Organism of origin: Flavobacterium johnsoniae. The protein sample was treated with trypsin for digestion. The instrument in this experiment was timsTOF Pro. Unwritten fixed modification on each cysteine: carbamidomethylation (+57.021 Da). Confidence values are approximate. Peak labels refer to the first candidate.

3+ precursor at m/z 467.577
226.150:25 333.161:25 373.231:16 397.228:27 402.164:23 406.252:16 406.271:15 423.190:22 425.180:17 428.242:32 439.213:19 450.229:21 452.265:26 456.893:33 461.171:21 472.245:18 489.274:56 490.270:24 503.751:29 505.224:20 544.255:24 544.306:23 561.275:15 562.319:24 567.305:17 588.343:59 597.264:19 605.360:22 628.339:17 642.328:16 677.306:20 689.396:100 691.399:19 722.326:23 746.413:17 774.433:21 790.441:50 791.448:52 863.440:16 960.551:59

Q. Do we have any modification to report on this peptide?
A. None.

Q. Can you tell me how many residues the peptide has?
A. 12 residues in total.

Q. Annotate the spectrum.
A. 489.274 y4, 588.343 y5 +V, 689.396 y6 +T, 790.441 y7 +T, 452.265 y8(2+) +L, 960.551 y9 +G, 562.319 y10(2+) +Y, 472.245 y4-NH3

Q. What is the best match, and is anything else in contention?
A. YNYGLTTVGKER
Probability correct: 0.99